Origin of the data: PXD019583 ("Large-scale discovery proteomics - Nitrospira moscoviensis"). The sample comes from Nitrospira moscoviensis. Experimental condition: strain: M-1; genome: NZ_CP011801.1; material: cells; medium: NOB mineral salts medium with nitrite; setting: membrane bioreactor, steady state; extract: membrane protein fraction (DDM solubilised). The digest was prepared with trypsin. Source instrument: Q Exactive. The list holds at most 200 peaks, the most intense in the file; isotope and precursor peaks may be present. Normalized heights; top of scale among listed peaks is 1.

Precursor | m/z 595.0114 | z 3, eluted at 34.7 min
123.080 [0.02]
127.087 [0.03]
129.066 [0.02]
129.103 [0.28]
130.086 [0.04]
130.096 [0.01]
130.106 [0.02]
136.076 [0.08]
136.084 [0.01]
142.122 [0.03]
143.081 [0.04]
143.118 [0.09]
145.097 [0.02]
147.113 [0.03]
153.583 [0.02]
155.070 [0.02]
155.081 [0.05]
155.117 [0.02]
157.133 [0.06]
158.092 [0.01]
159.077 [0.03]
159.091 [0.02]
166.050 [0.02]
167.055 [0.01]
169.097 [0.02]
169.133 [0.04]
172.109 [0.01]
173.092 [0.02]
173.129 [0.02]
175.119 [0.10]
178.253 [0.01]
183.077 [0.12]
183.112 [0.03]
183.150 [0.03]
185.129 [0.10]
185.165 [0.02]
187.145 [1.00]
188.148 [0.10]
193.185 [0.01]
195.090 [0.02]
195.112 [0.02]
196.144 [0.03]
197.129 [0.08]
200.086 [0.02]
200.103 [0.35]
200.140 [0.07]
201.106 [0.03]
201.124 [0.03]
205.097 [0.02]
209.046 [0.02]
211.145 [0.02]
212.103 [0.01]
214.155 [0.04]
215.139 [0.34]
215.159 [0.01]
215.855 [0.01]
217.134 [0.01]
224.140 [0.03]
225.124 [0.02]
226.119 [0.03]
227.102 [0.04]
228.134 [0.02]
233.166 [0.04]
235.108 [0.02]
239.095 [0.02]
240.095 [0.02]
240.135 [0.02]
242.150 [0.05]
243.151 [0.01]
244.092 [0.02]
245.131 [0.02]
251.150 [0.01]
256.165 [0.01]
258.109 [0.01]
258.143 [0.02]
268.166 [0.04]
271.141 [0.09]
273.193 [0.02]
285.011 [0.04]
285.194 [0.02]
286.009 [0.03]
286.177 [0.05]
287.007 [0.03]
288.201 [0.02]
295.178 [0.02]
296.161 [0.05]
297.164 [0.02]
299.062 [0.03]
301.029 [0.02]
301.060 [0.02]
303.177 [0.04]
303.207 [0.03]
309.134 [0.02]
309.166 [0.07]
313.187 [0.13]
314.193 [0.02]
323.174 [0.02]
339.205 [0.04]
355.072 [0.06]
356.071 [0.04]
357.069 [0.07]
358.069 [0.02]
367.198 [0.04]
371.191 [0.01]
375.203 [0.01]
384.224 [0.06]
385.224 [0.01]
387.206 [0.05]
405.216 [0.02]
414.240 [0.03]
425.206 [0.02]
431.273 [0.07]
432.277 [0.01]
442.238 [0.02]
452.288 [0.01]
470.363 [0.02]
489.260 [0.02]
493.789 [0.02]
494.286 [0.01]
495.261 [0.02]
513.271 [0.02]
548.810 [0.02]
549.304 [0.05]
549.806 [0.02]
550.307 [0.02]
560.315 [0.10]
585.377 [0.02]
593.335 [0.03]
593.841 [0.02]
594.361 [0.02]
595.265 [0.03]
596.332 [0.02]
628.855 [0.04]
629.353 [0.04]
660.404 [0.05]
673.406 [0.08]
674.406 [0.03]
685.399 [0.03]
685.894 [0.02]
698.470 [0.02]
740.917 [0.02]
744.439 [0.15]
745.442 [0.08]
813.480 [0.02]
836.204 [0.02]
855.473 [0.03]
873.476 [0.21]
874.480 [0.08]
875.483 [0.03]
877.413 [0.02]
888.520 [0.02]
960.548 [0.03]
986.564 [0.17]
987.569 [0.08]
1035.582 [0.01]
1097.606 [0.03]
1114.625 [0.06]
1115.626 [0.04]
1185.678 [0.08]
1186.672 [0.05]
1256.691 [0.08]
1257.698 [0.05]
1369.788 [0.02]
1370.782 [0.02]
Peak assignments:
175.12: y1
303.18: y2
431.27: y3
560.32: y4
673.41: y5
744.44: y6
873.48: y7
986.56: y8
493.79: y8^2+
1114.63: y9
1185.68: y10
593.34: y10^2+
1256.69: y11
628.86: y11^2+
1369.79: y12
685.40: y12^2+
215.14: b2
286.18: b3
414.24: b4
740.92: b14^2+
158.09: y1-17
855.47: y7-18
1097.61: y9-17
548.81: y9-18^2+
549.30: y9-17^2+
197.13: b2-18
268.17: b3-18
187.15: a2
143.08: internal AA
157.13: internal LA-28
172.11: internal AQ-28
185.13: internal LA
200.10: internal AQ
214.16: internal QL-28
242.15: internal QL
256.17: internal LAA
271.14: internal AAQ
313.19: internal LAQ
371.19: internal QLE
384.22: internal AQLA
188.15: a2 M+1
201.11: internal AQ M+1
215.16: internal QL-28 M+1
243.15: internal QL M+1
314.19: internal LAQ M+1
385.22: internal AQLA M+1
432.28: y3 M+1
494.29: y8^2+ M+1
549.81: y9-17^2+ M+1
550.31: y9-17^2+ M+2
593.84: y10^2+ M+1
629.35: y11^2+ M+1
674.41: y5 M+1
745.44: y6 M+1
874.48: y7 M+1
875.48: y7 M+2
987.57: y8 M+1
1115.63: y9 M+1
1186.67: y10 M+1
1257.70: y11 M+1
1370.78: y12 M+1
Peptide matches:
- TLAQLAAQLEAIEKQR 99%
Share of listed intensity explained: 61%; Backbone bonds with an ion: 14 of 15; Taxon: Nitrospira moscoviensis; Observed mass: 1782.012 Da; Order not shown by the fragments: T1-L2